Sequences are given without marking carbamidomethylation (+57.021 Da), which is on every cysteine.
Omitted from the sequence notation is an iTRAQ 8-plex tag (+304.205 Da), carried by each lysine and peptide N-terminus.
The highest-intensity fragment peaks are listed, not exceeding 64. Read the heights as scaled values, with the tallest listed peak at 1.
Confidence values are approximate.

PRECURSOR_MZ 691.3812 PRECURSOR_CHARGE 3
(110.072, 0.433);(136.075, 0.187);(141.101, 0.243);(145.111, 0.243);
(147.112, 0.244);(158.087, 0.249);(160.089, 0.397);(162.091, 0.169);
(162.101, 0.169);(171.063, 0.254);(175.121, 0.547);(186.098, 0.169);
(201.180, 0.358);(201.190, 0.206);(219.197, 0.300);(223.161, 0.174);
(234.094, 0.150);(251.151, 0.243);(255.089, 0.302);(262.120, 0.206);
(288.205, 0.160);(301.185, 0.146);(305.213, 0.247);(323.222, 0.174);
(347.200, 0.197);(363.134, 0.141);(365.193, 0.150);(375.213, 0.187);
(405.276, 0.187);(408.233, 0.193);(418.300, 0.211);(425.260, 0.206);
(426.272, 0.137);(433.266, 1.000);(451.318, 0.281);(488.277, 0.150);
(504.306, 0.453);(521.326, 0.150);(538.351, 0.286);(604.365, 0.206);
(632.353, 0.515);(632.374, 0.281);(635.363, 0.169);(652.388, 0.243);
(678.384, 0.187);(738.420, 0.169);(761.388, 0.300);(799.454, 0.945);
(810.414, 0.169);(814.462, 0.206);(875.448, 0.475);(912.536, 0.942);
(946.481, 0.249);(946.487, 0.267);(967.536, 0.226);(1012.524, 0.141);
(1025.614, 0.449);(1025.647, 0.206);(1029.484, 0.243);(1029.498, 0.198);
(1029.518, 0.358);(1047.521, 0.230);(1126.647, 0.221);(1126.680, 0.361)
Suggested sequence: QAQENATLLFNIHLR (near certain, 99%)
Mods: only the fixed ones
Calculated monoisotopic mass: 2071.1481 Da
Source protein: DNA-directed RNA polymerase II subunit RPB1 (Polr2a, P08775)
Taxon: Mus musculus
Neutral mass: 2071.122 Da
Fragment matches: y1 +R at 175.121, y2 +L at 288.205, y3 +H at 425.260, y4 +I at 538.351, y5 +N at 652.388, y6 +F at 799.454, y7 +L at 912.536, y8 +L at 1025.614, y9 +T at 1126.680, b1 +Q at 433.266, b2 +A at 504.306, b3 +Q at 632.374, b5 +EN at 875.448, b6 +A at 946.487, b7 +T at 1047.521, y3-NH3 at 408.233, y4-NH3 at 521.326, y5-NH3 at 635.363, b7-H2O at 1029.518, a1 at 405.276, a3 at 604.365, internal-IH at 251.151, internal-FN at 262.120, internal-NIH at 365.193, H immonium at 110.072, intact tag at 305.213

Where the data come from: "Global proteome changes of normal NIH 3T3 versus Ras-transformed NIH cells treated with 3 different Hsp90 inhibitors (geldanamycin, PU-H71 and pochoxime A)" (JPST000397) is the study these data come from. Taxonomy: Mus musculus. Sample details: material: cultured fibroblast cells; time: 24 h treatment; medium: DMEM with 10% fetal bovine serum; mixed in run: normal NIH-3T3 and Ras-transformed NIH-3T3 cells treated with vehicle (DMSO), geldanamycin, PU-H71 or pochoxime A. Digestion enzyme: trypsin. Tandem mass spectra were obtained on TripleTOF 5600.